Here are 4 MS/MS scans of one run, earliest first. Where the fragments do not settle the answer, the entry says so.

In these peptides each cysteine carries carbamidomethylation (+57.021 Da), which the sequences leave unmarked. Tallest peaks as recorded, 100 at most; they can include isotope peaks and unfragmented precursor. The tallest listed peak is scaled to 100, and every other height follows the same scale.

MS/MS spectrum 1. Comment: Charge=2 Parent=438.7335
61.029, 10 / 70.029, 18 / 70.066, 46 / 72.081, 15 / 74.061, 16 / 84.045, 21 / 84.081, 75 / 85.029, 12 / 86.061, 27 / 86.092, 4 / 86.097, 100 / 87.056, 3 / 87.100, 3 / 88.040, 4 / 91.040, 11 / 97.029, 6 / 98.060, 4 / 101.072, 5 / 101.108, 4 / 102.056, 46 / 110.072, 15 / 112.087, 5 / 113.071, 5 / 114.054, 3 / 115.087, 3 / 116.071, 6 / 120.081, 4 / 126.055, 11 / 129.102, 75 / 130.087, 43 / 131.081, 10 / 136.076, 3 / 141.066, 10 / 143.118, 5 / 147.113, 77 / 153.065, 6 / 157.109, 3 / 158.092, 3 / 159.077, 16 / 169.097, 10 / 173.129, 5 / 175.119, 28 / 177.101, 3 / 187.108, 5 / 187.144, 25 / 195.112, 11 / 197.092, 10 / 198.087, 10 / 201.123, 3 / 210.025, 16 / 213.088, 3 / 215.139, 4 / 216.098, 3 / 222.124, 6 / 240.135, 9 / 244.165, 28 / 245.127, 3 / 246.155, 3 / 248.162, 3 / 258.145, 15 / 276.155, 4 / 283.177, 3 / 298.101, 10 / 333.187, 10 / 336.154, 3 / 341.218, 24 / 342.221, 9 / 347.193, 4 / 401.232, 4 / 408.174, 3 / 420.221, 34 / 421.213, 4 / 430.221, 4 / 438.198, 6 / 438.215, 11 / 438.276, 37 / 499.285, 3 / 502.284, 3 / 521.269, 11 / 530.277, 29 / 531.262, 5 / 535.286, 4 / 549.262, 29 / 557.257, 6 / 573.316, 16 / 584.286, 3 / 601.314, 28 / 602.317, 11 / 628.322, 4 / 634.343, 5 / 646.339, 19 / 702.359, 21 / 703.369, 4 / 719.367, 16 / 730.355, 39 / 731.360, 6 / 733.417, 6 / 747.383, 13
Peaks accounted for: 84.045 (imm(E-H2O)) | 84.081 (imm(K-NH3)) | 86.097 (imm(L/I)) | 87.100 (imm(L/I) M+1) | 101.108 (imm(K)) | 102.056 (imm(E)) | 112.087 (imm(R-NH3)) | 129.102 (y1-H2O) | 130.087 (y1-NH3) | 147.113 (y1) | 258.145 (y2-H2O) | 276.155 (y2) | 347.193 (y3) | 401.232 (b3) | 430.221 (precursor-NH3++) | 502.284 (a4) | 530.277 (b4) | 573.316 (a5) | 584.286 (b5-NH3) | 601.314 (b5) | 602.317 (b5 M+1) | 702.359 (a6) | 730.355 (b6) | 731.360 (b6 M+1)
Peptide: RLMEAEK
Conf.: 80%

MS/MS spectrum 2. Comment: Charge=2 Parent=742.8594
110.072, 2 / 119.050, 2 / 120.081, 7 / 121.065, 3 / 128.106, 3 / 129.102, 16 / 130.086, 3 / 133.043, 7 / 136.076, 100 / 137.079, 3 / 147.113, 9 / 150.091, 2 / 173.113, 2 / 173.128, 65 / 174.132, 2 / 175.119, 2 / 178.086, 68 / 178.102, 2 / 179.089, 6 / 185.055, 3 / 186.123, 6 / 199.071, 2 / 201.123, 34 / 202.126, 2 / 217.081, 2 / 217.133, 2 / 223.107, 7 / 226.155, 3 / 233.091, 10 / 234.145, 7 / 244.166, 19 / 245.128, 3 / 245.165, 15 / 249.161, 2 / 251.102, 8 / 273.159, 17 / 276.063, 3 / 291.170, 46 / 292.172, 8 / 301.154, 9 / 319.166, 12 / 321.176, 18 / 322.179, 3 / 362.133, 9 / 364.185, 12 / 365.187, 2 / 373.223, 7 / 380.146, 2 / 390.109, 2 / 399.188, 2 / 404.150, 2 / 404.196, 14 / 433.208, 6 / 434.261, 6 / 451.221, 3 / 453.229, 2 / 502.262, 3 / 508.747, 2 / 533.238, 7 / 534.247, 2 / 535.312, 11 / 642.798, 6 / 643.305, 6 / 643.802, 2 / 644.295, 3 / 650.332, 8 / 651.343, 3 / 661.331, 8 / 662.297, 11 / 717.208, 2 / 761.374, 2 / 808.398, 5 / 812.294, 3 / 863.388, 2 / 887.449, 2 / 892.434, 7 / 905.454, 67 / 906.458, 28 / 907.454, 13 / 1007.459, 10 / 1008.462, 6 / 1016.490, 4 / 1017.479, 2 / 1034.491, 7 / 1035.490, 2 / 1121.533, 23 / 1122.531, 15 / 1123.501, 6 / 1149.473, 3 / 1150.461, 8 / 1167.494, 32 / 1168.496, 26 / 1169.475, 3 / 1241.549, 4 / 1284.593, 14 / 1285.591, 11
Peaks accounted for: 120.081 (imm(F)) | 129.102 (y1-H2O) | 130.086 (y1-NH3) | 133.043 (imm(C(cam))) | 136.076 (imm(Y)) | 137.079 (imm(Y) M+1) | 147.113 (y1) | 173.128 (a2) | 174.132 (a2 M+1) | 199.071 (int. SE-H2O) | 201.123 (b2) | 202.126 (b2 M+1) | 217.081 (int. SE) | 217.133 (int. PF-CO) | 223.107 (int. YS-CO) | 226.155 (y2-H2O) | 233.091 (int. YS-H2O) | 244.166 (y2) | 245.128 (int. PF) | 251.102 (int. YS) | 362.133 (int. YSE-H2O) | 364.185 (b3) | 365.187 (b3 M+1) | 373.223 (int. PFK) | 380.146 (int. YSE) | 404.196 (y3) | 433.208 (b4-H2O) | 451.221 (b4) | 453.229 (y7++) | 502.262 (int. EPFK) | 508.747 (y8-H2O++) | 533.238 (y4) | 642.798 (y10++) | 643.305 (y10++ M+1) | 643.802 (y10++ M+2) | 661.331 (y5) | 662.297 (int. PFKEC) | 808.398 (y6) | 887.449 (y7-H2O) | 905.454 (y7) | 906.458 (y7 M+1) | 907.454 (y7 M+2) | 1016.490 (y8-H2O) | 1017.479 (y8-NH3) | 1034.491 (y8) | 1035.490 (y8 M+1) | 1121.533 (y9) | 1122.531 (y9 M+1) | 1241.549 (b10) | 1284.593 (y10) | 1285.591 (y10 M+1)
Peptide: SLYSEPFKECPK
Conf.: 99%

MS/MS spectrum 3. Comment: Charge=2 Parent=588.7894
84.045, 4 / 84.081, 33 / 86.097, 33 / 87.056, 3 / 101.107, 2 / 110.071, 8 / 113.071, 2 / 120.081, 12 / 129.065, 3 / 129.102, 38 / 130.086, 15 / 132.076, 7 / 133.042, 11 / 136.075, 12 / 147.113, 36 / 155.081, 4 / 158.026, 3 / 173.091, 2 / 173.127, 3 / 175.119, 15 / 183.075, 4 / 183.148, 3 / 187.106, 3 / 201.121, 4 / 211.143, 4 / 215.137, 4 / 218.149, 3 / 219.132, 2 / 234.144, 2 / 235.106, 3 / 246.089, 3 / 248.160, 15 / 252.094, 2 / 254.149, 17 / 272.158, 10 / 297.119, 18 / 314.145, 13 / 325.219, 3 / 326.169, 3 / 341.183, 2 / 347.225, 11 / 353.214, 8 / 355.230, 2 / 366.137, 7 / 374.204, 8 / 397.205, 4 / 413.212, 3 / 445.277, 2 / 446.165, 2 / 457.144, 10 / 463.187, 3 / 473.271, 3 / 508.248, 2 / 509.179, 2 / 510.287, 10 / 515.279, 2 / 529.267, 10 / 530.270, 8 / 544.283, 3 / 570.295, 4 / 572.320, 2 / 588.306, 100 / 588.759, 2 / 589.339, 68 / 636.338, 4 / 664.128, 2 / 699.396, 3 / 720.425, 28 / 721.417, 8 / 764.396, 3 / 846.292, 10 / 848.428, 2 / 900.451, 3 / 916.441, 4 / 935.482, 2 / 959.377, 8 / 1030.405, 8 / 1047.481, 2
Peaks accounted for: 84.045 (a1) | 84.081 (imm(K-NH3)) | 86.097 (imm(L/I)) | 87.056 (imm(N)) | 101.107 (imm(K)) | 129.102 (y1-H2O) | 130.086 (y1-NH3) | 133.042 (imm(C(cam))) | 136.075 (imm(Y)) | 147.113 (y1) | 155.081 (a2) | 183.075 (b2) | 248.160 (y2) | 297.119 (b3) | 347.225 (y3) | 374.204 (int. PLY) | 457.144 (b4) | 473.271 (int. PLYV) | 510.287 (y4) | 720.425 (y6)
Peptide: (pyro)-QANCPLYVTK
Conf.: 99%

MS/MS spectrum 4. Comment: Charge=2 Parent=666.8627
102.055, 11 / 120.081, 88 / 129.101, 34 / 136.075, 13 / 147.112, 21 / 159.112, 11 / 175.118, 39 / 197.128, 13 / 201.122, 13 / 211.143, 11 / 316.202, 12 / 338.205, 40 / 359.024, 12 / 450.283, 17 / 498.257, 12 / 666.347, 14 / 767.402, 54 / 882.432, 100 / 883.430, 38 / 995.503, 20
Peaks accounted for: 120.081 (imm(F)) | 175.118 (y1) | 197.128 (a2) | 338.205 (b3) | 450.283 (y3) | 498.257 (y8++) | 767.402 (y6) | 882.432 (y7) | 883.430 (y7 M+1) | 995.503 (y8)
Peptide: (pyro)-QLLLDTTDKFR
Conf.: 99%

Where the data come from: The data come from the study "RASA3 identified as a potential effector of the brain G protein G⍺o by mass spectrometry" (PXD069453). Sample: Mus musculus. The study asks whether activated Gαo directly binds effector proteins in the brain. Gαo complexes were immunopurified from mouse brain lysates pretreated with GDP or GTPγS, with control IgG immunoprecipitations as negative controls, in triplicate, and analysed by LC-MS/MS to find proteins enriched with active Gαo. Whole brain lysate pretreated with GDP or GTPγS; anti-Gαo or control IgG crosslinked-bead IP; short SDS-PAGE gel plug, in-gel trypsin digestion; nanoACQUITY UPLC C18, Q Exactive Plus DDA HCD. Recorded for this sample: material: whole brain lysate immunoprecipitate; treatment: anti-Gαo IP, GTPγS; dose: 100 µM nucleotide; extract: gel plug in-gel tryptic digest. Cleaved with trypsin. MS used: Q Exactive Plus.